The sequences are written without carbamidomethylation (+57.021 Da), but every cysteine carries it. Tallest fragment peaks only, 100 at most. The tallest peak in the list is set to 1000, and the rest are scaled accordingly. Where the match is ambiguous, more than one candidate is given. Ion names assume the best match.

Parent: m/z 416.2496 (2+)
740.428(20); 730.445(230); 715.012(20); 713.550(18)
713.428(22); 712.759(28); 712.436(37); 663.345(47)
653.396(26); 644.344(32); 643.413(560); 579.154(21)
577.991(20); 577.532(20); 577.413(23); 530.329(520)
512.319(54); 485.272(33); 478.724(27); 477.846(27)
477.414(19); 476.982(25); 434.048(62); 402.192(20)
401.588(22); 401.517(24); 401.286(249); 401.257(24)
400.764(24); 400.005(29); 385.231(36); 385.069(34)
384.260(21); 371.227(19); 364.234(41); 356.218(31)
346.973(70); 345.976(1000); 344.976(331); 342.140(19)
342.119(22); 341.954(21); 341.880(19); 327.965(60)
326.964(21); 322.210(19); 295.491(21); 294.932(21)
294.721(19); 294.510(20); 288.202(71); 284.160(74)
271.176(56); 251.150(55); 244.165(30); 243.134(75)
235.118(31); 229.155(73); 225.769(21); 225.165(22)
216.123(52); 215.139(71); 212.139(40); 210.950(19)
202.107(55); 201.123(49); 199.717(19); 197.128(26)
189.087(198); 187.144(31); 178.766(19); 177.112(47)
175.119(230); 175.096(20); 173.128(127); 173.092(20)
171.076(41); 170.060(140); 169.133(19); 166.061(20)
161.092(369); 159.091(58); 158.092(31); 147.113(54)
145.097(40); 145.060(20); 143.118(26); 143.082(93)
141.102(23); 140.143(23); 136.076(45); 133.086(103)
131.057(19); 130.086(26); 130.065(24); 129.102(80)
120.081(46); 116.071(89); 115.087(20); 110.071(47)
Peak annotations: 175.119 y1; 288.202 y2; 401.286 y3; 530.329 y4; 643.413 y5; 322.210 y5^2; 730.445 y6; 189.087 b2; 158.092 y1-NH3; 271.176 y2-NH3; 384.260 y3-NH3; 512.319 y4-H2O; 712.436 y6-H2O; 171.076 b2-H2O; 284.160 b3-H2O; 161.092 a2; 356.218 internal LEI
Ranking: {"TSLEILR": "99%"}
Modifications: none | Mass error: -1.8 ppm | Backbone bonds with an ion: 6 of 6 | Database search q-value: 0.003 | Residues the ladder does not order: none

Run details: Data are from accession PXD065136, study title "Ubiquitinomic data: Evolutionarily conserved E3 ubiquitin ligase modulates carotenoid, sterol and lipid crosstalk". Derived from Phaffia rhodozyma. Experimental condition: strain: CBS 6938; material: cells; time: 12 h culture; extract: K-ε-GG ubiquitin remnant peptide enrichment. Cleaved with trypsin. The instrument was Q Exactive HF-X, and the fragmentation method was HCD.